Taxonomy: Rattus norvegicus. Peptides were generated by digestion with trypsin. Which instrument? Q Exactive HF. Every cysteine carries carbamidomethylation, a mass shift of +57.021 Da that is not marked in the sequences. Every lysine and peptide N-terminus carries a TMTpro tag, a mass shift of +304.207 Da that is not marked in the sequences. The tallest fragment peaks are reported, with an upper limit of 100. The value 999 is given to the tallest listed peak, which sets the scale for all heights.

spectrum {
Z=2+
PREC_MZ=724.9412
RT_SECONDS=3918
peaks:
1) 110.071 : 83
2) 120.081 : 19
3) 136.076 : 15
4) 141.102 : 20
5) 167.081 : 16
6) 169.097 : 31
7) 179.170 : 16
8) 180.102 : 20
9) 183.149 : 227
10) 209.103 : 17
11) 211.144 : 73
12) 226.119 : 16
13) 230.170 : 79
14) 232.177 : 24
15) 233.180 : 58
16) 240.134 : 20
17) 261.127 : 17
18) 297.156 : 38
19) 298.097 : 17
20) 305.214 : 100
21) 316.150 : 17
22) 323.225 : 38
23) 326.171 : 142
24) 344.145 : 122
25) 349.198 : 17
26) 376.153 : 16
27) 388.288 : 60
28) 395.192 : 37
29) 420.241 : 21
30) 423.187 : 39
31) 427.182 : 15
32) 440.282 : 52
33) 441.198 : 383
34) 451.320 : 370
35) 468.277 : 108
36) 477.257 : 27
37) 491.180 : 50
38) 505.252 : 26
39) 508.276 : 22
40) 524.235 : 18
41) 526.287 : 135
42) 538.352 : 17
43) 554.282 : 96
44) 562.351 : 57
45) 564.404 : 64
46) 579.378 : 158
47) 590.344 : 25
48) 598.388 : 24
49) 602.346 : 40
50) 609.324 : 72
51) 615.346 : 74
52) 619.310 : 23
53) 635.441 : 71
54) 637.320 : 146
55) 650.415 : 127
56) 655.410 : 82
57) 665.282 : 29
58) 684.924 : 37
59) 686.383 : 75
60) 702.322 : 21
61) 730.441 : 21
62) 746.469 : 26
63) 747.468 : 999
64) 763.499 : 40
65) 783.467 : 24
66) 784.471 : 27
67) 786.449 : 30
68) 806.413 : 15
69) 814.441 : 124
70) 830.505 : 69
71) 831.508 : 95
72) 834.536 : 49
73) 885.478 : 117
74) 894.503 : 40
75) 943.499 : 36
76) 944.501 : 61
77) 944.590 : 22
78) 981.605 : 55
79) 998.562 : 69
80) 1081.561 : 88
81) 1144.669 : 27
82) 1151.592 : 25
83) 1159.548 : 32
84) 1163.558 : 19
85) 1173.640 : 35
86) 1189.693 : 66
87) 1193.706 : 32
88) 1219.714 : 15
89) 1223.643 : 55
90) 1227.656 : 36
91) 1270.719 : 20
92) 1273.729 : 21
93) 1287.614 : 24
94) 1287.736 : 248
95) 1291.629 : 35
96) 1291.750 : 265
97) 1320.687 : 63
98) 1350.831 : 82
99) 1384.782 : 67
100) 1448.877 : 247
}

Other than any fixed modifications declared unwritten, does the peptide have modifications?
Negative.

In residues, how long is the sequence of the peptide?
The peptide is 7 residues long.

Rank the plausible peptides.
1. YFAQALK [99%]

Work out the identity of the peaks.
* 120.081 = immonium F
* 136.076 = immonium Y
* 305.214 = tag ion
* 440.282 = a1
* 451.320 = y1
* 468.277 = b1
* 564.404 = y2
* 615.346 = b2
* 635.441 = y3
* 686.383 = b3
* 746.469 = y4-NH3
* 763.499 = y4
* 786.449 = a4
* 814.441 = b4
* 834.536 = y5
* 885.478 = b5
* 981.605 = y6
* 998.562 = b6
* 1448.877 = precursor

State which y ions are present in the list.
y1, y2, y3, y4, y5 and y6.

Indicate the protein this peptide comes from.
ER membrane protein complex subunit 2 (Emc2, B0BNG0), residues 214 to 220.

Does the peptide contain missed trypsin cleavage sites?
The peptide contains none.

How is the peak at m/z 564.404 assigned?
m/z 564.404 is identified as y2, representing the last 2 residues (LK), charge 1+.